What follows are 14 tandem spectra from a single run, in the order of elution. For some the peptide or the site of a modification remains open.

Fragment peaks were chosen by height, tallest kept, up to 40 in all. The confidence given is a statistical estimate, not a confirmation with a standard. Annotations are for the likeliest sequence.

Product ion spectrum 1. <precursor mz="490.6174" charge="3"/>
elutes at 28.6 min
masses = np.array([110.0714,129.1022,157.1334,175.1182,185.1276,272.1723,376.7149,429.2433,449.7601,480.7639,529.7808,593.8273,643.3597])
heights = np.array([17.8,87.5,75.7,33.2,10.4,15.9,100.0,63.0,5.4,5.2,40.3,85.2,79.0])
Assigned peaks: 157.1334 is a2, 175.1182 is y1, 185.1276 is b2, 376.7149 is y7-H2O²⁺, 429.2433 is y11³⁺, 449.7601 is b8²⁺, 529.7808 is y9²⁺, 593.8273 is y10²⁺, 643.3597 is y11²⁺
Top candidate: AIVKC(cam)KPTSPGRR
Probability correct: 90%
Monoisotopic mass: 1468.8297 Da
Species: Pseudomonas putida

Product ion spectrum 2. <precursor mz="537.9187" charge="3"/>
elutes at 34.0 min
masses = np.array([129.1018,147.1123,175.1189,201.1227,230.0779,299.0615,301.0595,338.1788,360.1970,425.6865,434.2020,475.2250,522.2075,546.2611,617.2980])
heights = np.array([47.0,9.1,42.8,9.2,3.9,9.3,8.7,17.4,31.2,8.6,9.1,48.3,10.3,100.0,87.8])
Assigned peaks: 175.1189 is y1, 230.0779 is internal ND, 360.1970 is y3, 425.6865 is b8-NH3²⁺, 434.2020 is b8²⁺, 475.2250 is y4, 546.2611 is y5, 617.2980 is y6
Top candidate: QHTLGTNDQAADNAR
Probability correct: 90%
Monoisotopic mass: 1610.7397 Da
Species: Pseudomonas putida

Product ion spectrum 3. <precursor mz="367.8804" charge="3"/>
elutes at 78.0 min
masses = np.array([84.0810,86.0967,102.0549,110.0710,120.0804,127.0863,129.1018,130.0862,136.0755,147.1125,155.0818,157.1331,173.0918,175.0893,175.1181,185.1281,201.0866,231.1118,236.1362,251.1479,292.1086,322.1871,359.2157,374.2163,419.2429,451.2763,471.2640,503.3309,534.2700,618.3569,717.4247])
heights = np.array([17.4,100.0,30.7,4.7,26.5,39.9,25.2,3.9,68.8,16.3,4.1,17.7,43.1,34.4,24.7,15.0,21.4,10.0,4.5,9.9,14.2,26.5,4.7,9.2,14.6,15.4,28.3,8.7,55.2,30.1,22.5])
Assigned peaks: 84.0810 is K-NH3 immonium, 86.0967 is L/I immonium, 102.0549 is E immonium, 173.0918 is a2, 175.1181 is y1, 201.0866 is b2, 359.2157 is y6²⁺, 451.2763 is y8²⁺, 503.3309 is y4, 618.3569 is y5, 717.4247 is y6
Top candidate: AEALVDKLSR
Probability correct: 99%
Monoisotopic mass: 1100.6190 Da
Species: Pseudomonas putida

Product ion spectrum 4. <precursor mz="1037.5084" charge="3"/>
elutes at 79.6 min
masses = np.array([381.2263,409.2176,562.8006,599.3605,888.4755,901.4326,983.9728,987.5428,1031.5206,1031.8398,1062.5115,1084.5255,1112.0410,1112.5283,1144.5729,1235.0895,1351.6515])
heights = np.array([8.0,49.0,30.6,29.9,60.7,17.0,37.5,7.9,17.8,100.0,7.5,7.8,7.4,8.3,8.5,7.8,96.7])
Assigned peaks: 381.2263 is a4, 409.2176 is b4, 562.8006 is y11²⁺, 599.3605 is y6, 888.4755 is y9, 983.9728 is y19²⁺, 987.5428 is y10, 1031.5206 is parent-H2O³⁺, 1031.8398 is parent-NH3³⁺, 1062.5115 is b20²⁺, 1112.0410 is b21²⁺, 1144.5729 is b11, 1351.6515 is y26²⁺
Top candidate: ALSHPHSVDSLPTSANQEDHVSMAPAAGKR
Probability correct: 60%

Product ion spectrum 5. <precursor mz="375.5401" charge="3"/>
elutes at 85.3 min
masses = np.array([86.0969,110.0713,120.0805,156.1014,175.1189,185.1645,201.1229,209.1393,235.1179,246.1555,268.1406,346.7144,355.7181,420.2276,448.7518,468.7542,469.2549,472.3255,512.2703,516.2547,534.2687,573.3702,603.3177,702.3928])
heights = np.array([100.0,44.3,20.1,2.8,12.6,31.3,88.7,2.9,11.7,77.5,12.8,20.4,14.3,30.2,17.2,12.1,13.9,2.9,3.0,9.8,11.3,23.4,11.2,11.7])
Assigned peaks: 86.0969 is L/I immonium, 110.0713 is H immonium, 175.1189 is y1, 201.1229 is a2, 246.1555 is y2, 346.7144 is y6-H2O²⁺, 355.7181 is y6²⁺, 448.7518 is y8²⁺, 472.3255 is y4, 573.3702 is y5
Top candidate: DIGEHTILAR
Probability correct: 99%
Monoisotopic mass: 1123.5986 Da
Species: Pseudomonas putida

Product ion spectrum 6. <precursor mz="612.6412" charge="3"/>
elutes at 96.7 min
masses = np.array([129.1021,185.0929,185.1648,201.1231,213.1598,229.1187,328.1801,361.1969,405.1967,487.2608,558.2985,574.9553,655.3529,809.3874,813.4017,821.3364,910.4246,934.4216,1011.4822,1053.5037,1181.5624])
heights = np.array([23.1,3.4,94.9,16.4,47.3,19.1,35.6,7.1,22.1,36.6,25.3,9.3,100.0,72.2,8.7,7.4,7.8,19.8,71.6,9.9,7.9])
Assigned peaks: 201.1231 is a2, 229.1187 is b2, 328.1801 is y7²⁺, 487.2608 is y5, 558.2985 is y6, 655.3529 is y7, 1053.5037 is b10, 1181.5624 is b11
Top candidate: VEISHLGMGEQPAGSAPR
Probability correct: 90%
Monoisotopic mass: 1834.8996 Da
Species: Pseudomonas putida

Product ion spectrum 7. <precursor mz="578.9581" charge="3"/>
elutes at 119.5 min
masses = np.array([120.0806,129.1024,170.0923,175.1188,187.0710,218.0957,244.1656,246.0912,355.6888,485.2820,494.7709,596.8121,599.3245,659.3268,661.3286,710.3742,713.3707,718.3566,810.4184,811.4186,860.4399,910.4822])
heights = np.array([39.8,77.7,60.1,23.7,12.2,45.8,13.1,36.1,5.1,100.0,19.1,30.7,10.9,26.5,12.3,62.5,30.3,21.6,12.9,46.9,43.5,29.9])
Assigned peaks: 120.0806 is F immonium, 175.1188 is y1, 187.0710 is b2, 485.2820 is y4, 494.7709 is y8²⁺, 596.8121 is y10²⁺, 599.3245 is y5, 661.3286 is y11²⁺, 713.3707 is y6, 718.3566 is y12²⁺, 860.4399 is y7
Top candidate: EGLNEGFKFNNPNVR
Probability correct: 99%
Monoisotopic mass: 1733.8485 Da
Species: Pseudomonas putida

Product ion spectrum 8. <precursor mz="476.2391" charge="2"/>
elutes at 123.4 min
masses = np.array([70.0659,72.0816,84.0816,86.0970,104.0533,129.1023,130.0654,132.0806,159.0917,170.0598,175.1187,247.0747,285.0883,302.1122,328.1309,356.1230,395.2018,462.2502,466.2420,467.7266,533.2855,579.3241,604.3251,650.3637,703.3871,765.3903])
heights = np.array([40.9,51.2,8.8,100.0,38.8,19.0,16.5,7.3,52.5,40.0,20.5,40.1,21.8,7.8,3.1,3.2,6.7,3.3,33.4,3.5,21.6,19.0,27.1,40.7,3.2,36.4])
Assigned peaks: 86.0970 is L/I immonium, 159.0917 is W immonium, 175.1187 is y1, 302.1122 is b2, 395.2018 is y3, 466.2420 is y4, 467.7266 is parent-NH3²⁺, 579.3241 is y5, 650.3637 is y6, 765.3903 is y7
Top candidate: WDALAGYR
Probability correct: 99%
Monoisotopic mass: 950.4610 Da
Species: Pseudomonas putida

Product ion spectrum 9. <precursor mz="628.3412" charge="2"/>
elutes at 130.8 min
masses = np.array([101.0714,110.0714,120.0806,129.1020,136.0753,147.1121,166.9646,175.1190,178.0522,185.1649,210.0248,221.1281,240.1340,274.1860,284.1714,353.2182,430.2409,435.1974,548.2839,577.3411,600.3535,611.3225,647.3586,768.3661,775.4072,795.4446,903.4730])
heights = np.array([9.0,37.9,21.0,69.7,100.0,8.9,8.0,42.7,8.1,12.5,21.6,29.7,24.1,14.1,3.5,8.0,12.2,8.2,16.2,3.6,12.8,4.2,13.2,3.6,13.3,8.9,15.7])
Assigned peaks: 101.0714 is Q immonium, 175.1190 is y1, 240.1340 is b2, 353.2182 is b3, 435.1974 is y3, 548.2839 is y4, 647.3586 is y5, 775.4072 is y6, 903.4730 is y7
Top candidate: (pyro)-QKIQQVLMER
Probability correct: 90%
Monoisotopic mass: 1254.6754 Da
Species: Pseudomonas putida

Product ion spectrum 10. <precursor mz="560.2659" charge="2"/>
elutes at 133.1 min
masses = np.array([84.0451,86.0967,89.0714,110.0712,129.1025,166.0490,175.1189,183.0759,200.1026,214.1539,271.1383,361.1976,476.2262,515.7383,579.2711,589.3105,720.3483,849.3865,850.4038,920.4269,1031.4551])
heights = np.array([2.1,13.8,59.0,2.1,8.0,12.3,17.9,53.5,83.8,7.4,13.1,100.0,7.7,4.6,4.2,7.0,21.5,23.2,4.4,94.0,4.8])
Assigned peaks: 84.0451 is E-H2O immonium, 86.0967 is L/I immonium, 175.1189 is y1, 183.0759 is b2-NH3, 200.1026 is b2, 271.1383 is b3, 361.1976 is y2, 476.2262 is y3, 515.7383 is y8-H2O²⁺, 589.3105 is y4, 720.3483 is y5, 849.3865 is y6, 920.4269 is y7, 1031.4551 is y8-NH3
Top candidate: AQAEMLDWR
Probability correct: 99%
Monoisotopic mass: 1118.5179 Da
Species: Pseudomonas putida

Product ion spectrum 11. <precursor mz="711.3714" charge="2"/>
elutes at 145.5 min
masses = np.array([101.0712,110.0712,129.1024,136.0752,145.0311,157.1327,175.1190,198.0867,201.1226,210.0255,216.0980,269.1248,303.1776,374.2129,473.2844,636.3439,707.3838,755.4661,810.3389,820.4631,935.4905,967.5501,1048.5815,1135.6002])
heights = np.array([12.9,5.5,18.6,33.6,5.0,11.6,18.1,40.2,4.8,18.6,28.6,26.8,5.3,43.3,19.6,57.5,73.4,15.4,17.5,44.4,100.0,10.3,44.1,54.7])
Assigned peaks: 101.0712 is a2, 136.0752 is Y immonium, 175.1190 is y1, 198.0867 is b3-H2O, 201.1226 is internal SL, 216.0980 is b3, 269.1248 is b4-H2O, 303.1776 is y3, 374.2129 is y4, 473.2844 is y5, 636.3439 is y6, 707.3838 is y7, 820.4631 is y8, 935.4905 is y9, 1048.5815 is y10, 1135.6002 is y11
Top candidate: AGSASLDLAYVAAGR
Probability correct: 99%
Monoisotopic mass: 1420.7310 Da
Species: Pseudomonas putida

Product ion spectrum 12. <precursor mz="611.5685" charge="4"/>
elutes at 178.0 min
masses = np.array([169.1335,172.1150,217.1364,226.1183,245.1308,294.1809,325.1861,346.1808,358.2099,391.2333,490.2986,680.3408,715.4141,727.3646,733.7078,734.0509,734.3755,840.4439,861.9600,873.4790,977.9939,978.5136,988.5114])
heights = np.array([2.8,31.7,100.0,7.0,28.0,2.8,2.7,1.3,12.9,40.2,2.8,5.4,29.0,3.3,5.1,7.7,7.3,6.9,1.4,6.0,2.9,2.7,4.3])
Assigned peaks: 217.1364 is a2, 226.1183 is internal PQ, 245.1308 is b2, 294.1809 is y2, 325.1861 is internal PQV, 346.1808 is internal MLT, 358.2099 is y6²⁺, 391.2333 is y3, 490.2986 is y4, 680.3408 is y12²⁺, 715.4141 is y6, 733.7078 is y19³⁺, 861.9600 is y15²⁺, 873.4790 is y8, 977.9939 is y17²⁺, 988.5114 is y9
Top candidate: MIMLTMHLIKNEDGTPQVPFK
Probability correct: 99%
Monoisotopic mass: 2442.2473 Da
Species: Pseudomonas putida

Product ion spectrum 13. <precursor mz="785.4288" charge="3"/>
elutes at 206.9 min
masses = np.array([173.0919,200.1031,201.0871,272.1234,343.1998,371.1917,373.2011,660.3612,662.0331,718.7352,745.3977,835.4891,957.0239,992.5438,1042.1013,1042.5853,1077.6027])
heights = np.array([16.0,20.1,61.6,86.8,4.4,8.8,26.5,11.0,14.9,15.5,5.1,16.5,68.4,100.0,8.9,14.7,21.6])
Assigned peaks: 173.0919 is a2, 200.1031 is internal AGA, 201.0871 is b2, 272.1234 is b3, 343.1998 is a4, 371.1917 is b4, 373.2011 is y6²⁺, 718.7352 is y20³⁺, 745.3977 is y6, 835.4891 is y14²⁺, 957.0239 is y17²⁺, 992.5438 is y18²⁺, 1077.6027 is y20²⁺
Top candidate: AEAVAGADKLLQLTLDIGDERR
Probability correct: 90%
Monoisotopic mass: 2353.2601 Da
Species: Pseudomonas putida

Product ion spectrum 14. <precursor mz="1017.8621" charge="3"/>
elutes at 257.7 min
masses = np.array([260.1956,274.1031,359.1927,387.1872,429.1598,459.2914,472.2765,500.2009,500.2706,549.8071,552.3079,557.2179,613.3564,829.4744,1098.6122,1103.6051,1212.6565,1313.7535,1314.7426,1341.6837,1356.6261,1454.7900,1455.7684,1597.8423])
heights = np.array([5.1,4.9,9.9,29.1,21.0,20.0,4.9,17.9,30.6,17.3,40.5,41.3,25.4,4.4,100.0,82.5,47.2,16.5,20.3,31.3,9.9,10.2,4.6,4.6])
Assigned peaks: 260.1956 is y2, 274.1031 is b3, 359.1927 is a4, 387.1872 is b4, 459.2914 is y4, 472.2765 is a5, 500.2706 is b5, 549.8071 is y10²⁺, 613.3564 is b6, 829.4744 is y7, 1098.6122 is y10, 1212.6565 is y11, 1341.6837 is y12, 1356.6261 is b13, 1454.7900 is y13
Top candidate: GTDILLGGNWEAEVAALENPTAEQIAQIK
Probability correct: 90%
Monoisotopic mass: 3050.5560 Da
Species: Pseudomonas putida

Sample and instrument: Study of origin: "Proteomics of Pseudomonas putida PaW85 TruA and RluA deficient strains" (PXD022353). Organism of origin: Pseudomonas putida KT2440. The peptides result from digestion with trypsin. Measurements were performed with LTQ Orbitrap XL as the instrument.